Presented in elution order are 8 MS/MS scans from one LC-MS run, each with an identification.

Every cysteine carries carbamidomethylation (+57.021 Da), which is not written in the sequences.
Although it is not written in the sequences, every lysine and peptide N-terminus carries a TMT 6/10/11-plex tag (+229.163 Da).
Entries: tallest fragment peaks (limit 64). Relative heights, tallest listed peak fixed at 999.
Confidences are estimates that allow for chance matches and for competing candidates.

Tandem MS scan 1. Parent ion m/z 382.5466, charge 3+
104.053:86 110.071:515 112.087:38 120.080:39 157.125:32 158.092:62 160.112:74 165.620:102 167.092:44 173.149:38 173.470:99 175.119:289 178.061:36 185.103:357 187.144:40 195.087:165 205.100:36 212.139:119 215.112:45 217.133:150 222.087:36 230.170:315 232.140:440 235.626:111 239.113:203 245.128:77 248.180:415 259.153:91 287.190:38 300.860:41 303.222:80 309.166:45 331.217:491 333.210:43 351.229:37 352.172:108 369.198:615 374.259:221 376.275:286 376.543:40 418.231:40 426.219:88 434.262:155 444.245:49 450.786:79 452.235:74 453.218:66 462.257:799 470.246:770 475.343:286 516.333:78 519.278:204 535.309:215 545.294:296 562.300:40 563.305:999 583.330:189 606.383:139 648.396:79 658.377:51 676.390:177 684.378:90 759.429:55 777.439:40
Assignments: y1 = 175.119 | y2 = 232.140 | y3 = 369.198 | y3(2+) = 185.103 | y4 = 470.246 | y4(2+) = 235.626 | y5 = 583.330 | y6 = 684.378 | b1 = 331.217 | b2 = 462.257 | b3 = 563.305 | b4 = 676.390 | b5 = 777.439 | y1-NH3 = 158.092 | y2-NH3 = 215.112 | y3-NH3 = 352.172 | y4-H2O = 452.235 | y4-NH3 = 453.218 | b2-H2O = 444.245 | b3-H2O = 545.294 | b4-H2O = 658.377 | b5-H2O = 759.429 | a1 = 303.222 | a2 = 434.262 | a3 = 535.309 | a4 = 648.396 | precursor-H2O(3+) = 376.543 | int(HG-CO) = 167.092 | int(HG) = 195.087 | int(TH) = 239.113 | Imm-M = 104.053 | Imm-H = 110.071 | Imm-R-NH3 = 112.087 | intact tag = 230.170
Proposed peptide: TMTLTHGR
Probability: 99%
Other contenders: n/a
Molecular formula: C45[13C]4H85N14[15N]O14S
Theoretical neutral mass: 1144.6226 Da
Precursor error: -4.0 ppm

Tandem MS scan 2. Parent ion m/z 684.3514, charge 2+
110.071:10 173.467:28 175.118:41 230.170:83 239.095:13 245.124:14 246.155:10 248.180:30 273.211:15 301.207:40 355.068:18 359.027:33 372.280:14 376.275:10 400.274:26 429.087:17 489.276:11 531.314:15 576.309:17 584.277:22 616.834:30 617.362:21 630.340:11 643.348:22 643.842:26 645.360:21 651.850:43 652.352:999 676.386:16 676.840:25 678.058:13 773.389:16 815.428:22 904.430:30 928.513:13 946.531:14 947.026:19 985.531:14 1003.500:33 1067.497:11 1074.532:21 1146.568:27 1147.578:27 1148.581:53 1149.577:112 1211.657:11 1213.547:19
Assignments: y1 = 175.118 | y5 = 489.276 | y6 = 576.309 | y10 = 1067.497 | b1 = 301.207 | b2 = 400.274 | b3 = 531.314 | b4 = 645.360 | y2-NH3 = 245.124 | y8-CH4SO = 773.389 | y9-CH4SO = 904.430 | y10-CH4SO = 1003.500 | b6-CH4SO = 815.428 | b7-CH4SO = 928.513 | b8-CH4SO = 985.531 | a1 = 273.211 | a2 = 372.280 | a4 = 617.362 | precursor-CH4SO(2+) = 652.352 | intact tag = 230.170
Proposed peptide: AVMNM[Oxidation]SLGGSR
Probability: 90%
Other contenders: n/a
Molecular formula: C52[13C]4H99N16[15N]O18S2
Theoretical neutral mass: 1366.6900 Da
Precursor error: -1.3 ppm

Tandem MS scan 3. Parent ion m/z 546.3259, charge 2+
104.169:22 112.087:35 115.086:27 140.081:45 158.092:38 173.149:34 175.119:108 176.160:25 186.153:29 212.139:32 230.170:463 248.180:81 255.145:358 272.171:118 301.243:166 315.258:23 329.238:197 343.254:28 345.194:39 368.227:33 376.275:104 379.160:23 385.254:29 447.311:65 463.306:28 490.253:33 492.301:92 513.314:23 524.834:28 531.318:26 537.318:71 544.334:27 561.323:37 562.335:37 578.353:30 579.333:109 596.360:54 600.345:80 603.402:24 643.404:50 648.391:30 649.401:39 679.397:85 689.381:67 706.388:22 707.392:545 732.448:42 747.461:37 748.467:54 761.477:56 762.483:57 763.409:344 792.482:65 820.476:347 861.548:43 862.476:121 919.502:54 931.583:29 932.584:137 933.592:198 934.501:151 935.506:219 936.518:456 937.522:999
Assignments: y1 = 175.119 | y2 = 272.171 | y3 = 385.254 | y4 = 513.314 | y5 = 600.345 | y6 = 763.409 | b1 = 329.238 | b2 = 492.301 | b3 = 579.333 | b4 = 707.392 | b5 = 820.476 | y1-NH3 = 158.092 | y2-NH3 = 255.145 | y3-NH3 = 368.227 | b3-H2O = 561.323 | b4-H2O = 689.381 | a1 = 301.243 | a4 = 679.397 | a5 = 792.482 | precursor-H2O(2+) = 537.318 | int(YSQ) = 379.160 | Imm-R-NH3 = 112.087 | intact tag = 230.170
Proposed peptide: VYSQLPR
Probability: 90%
Other contenders: n/a
Molecular formula: C47[13C]4H83N12[15N]O13
Theoretical neutral mass: 1090.6338 Da
Precursor error: +3.2 ppm

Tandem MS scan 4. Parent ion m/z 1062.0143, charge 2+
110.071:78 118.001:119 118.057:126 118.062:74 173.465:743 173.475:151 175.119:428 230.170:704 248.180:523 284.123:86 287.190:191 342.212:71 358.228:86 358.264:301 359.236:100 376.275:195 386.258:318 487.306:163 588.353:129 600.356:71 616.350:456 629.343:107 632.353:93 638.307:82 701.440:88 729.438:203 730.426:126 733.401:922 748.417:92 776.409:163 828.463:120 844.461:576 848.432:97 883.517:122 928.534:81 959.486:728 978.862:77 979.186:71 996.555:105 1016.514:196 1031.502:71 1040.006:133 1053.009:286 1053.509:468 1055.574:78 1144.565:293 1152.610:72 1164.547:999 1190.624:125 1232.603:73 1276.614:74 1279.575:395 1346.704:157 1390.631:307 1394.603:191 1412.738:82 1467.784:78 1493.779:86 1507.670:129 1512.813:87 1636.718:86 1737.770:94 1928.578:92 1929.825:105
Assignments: y1 = 175.119 | y3 = 359.236 | y5 = 632.353 | y6 = 733.401 | y7 = 848.432 | y10 = 1164.547 | y11 = 1279.575 | y12 = 1394.603 | y13 = 1507.670 | y14 = 1636.718 | y15 = 1737.770 | b1 = 287.190 | b2 = 386.258 | b3 = 487.306 | b4 = 616.350 | b5 = 729.438 | b6 = 844.461 | b7 = 959.486 | b8 = 1016.514 | b9 = 1144.565 | b11 = 1390.631 | y3-NH3 = 342.212 | a2 = 358.264 | a4 = 588.353 | a5 = 701.440 | precursor-H2O(2+) = 1053.009 | precursor-NH3(2+) = 1053.509 | intact tag = 230.170
Proposed peptide: GVTELDDGQMDTCIAIR
Probability: 99%
Other contenders: n/a
Molecular formula: C84[13C]4H148N23[15N]O32S2
Theoretical neutral mass: 2122.0237 Da
Precursor error: -4.6 ppm

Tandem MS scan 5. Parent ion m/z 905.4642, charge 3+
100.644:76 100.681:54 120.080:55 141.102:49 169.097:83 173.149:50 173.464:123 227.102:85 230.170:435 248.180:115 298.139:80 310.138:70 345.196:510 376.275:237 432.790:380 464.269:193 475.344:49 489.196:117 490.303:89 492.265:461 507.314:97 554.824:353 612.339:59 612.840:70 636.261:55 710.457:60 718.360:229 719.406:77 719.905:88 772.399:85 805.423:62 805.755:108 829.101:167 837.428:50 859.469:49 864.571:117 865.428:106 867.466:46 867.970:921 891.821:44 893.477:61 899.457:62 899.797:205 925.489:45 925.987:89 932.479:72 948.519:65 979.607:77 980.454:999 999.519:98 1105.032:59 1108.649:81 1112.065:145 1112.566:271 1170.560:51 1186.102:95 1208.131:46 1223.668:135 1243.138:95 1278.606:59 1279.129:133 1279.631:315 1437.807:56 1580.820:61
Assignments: y1 = 376.275 | y2 = 507.314 | y3 = 864.571 | y3(2+) = 432.790 | y4 = 979.607 | y4(2+) = 490.303 | y5 = 1108.649 | y5(2+) = 554.824 | y6 = 1223.668 | y6(2+) = 612.339 | y8 = 1437.807 | y8(2+) = 719.406 | y11(2+) = 867.970 | y12(2+) = 925.489 | y15(2+) = 1112.065 | b1 = 345.196 | b2 = 492.265 | b4 = 718.360 | b5 = 865.428 | b6 = 980.454 | a2 = 464.269 | a5 = 837.428 | precursor-H2O(3+) = 899.457 | precursor-NH3(3+) = 899.797 | int(PA-CO) = 141.102 | int(PA) = 169.097 | int(PE) = 227.102 | int(PAE) = 298.139 | int(PEFD) = 489.196 | Imm-F = 120.080 | intact tag = 230.170 | y6(2+) 13C = 612.840 | y8(2+) 13C = 719.905 | y12(2+) 13C = 925.987 | y15(2+) 13C = 1112.566
Proposed peptide: DFPEFDPAETIDEDKMK
Probability: 99%
Other contenders: n/a
Molecular formula: C113[13C]12H191N22[15N]3O39S
Theoretical neutral mass: 2713.3765 Da
Precursor error: -2.1 ppm

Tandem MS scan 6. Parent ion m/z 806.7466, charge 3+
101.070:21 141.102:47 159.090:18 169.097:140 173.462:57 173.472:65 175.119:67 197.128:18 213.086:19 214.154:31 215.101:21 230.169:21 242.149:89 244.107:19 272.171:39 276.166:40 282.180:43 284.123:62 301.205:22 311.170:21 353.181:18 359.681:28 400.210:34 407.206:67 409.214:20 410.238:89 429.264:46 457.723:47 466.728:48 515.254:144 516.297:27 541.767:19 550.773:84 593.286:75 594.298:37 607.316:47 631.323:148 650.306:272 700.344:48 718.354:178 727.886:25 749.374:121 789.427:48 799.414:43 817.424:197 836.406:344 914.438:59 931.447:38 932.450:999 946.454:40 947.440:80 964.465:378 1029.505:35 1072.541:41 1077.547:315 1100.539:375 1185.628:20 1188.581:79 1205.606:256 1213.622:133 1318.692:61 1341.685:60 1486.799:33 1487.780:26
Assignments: y1 = 175.119 | y2 = 276.166 | y3 = 407.206 | y4 = 593.286 | y5 = 650.306 | y6 = 749.374 | y7 = 836.406 | y8 = 964.465 | y9 = 1077.547 | y10 = 1205.606 | y11 = 1318.692 | b1 = 301.205 | b2 = 429.264 | b3 = 516.297 | b4 = 631.323 | b5 = 718.354 | b6 = 817.424 | b7 = 932.450 | b8 = 1029.505 | b9 = 1100.539 | b10 = 1213.622 | b11 = 1341.685 | y8-H2O = 946.454 | y8-NH3 = 947.440 | y10-NH3 = 1188.581 | y10-H2O(2+) = 594.298 | b5-H2O = 700.344 | b6-H2O = 799.414 | b7-H2O = 914.438 | a6 = 789.427 | a9 = 1072.541 | a10 = 1185.628 | int(PA-CO) = 141.102 | int(PA) = 169.097 | int(DP) = 213.086 | int(LQ-CO) = 214.154 | int(VD) = 215.101 | int(LQ) = 242.149 | int(GW) = 244.107 | int(PAL) = 282.180 | int(DPA) = 284.123 | int(PALQ) = 410.238 | Imm-Q = 101.070 | Imm-W = 159.090 | intact tag = 230.169
Proposed peptide: AQSDSVDPALQLQSVGWMTR
Probability: 99%
Other contenders: n/a
Molecular formula: C101[13C]4H169N28[15N]O34S
Theoretical neutral mass: 2417.2212 Da
Precursor error: -1.3 ppm

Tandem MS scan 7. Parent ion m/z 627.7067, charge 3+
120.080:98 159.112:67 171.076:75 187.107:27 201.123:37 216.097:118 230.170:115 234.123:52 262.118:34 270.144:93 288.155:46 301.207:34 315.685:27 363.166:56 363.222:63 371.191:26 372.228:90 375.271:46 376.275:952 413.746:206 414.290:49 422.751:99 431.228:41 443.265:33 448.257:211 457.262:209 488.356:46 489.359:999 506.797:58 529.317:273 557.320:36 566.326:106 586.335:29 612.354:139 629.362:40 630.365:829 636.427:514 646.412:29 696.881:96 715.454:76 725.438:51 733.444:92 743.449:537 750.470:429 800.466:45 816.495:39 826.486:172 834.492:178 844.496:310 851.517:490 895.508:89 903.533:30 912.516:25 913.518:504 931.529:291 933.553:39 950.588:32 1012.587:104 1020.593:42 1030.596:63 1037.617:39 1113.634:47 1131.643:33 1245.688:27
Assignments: y1 = 376.275 | y2 = 489.359 | y3 = 636.427 | y4 = 750.470 | y5 = 851.517 | y6 = 950.588 | y7 = 1037.617 | b1 = 301.207 | b2 = 414.290 | b3 = 529.317 | b4 = 630.365 | b5 = 743.449 | b6 = 844.496 | b7 = 931.529 | b8 = 1030.596 | b9 = 1131.643 | b10 = 1245.688 | y4-NH3 = 733.444 | y5-NH3 = 834.492 | y6-NH3 = 933.553 | y7-NH3 = 1020.593 | b4-H2O = 612.354 | b5-H2O = 725.438 | b6-H2O = 826.486 | b7-H2O = 913.518 | b8-H2O = 1012.587 | b9-H2O = 1113.634 | a5 = 715.454 | a6 = 816.495 | a7 = 903.533 | int(SV-CO) = 159.112 | int(SV) = 187.107 | int(VT) = 201.123 | int(TN) = 216.097 | int(NF-CO) = 234.123 | int(NF) = 262.118 | int(TSV-H2O) = 270.144 | int(TSV) = 288.155 | int(TNF) = 363.166 | Imm-F = 120.080 | intact tag = 230.170
Proposed peptide: ALDTLTSVTNFIK
Probability: 99%
Other contenders: n/a
Molecular formula: C80[13C]8H147N17[15N]2O25
Theoretical neutral mass: 1880.1025 Da
Precursor error: -2.2 ppm

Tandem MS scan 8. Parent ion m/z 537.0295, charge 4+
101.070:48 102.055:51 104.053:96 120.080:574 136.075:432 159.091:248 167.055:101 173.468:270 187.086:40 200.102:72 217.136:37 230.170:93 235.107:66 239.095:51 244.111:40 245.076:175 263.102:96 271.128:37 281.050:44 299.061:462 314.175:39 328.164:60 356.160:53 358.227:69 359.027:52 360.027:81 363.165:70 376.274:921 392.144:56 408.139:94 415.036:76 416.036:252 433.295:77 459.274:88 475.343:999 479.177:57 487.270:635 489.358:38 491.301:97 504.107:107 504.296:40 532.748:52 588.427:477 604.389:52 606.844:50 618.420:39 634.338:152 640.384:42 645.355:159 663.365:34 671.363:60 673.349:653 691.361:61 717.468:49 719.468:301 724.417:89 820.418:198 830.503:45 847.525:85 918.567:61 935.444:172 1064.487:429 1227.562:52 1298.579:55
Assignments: y1 = 376.274 | y2 = 475.343 | y3 = 588.427 | y4 = 719.468 | y5 = 847.525 | y6 = 918.567 | b2 = 358.227 | b3 = 487.270 | b4 = 673.349 | b5 = 820.418 | b6 = 935.444 | b7 = 1064.487 | b9 = 1298.579 | y5-NH3 = 830.503 | a3 = 459.274 | a4 = 645.355 | int(AQ) = 200.102 | int(YA) = 235.107 | int(DE) = 245.076 | int(FD) = 263.102 | int(YAQ) = 363.165 | int(FDE) = 392.144 | int(DEY) = 408.139 | int(DEYA) = 479.177 | Imm-Q = 101.070 | Imm-E = 102.055 | Imm-M = 104.053 | Imm-F = 120.080 | Imm-Y = 136.075 | Imm-W = 159.091 | intact tag = 230.170
Proposed peptide: AGEWFDEYAQMLVK
Probability: 99%
Other contenders: n/a
Molecular formula: C94[13C]8H151N19[15N]2O27S
Theoretical neutral mass: 2144.1018 Da
Precursor error: -6.0 ppm

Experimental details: The specimen is from Thermochaetoides thermophila. Conditions of this sample: strain: CGMCC 3.17990; material: mycelium; medium: CCM medium; time: 3 days growth; temperature: 30, 50 and 55 °C mixed in one TMT set; fraction: 5. Proteins were proteolysed with trypsin. The instrument in this experiment was Q Exactive Plus; ions were fragmented by HCD.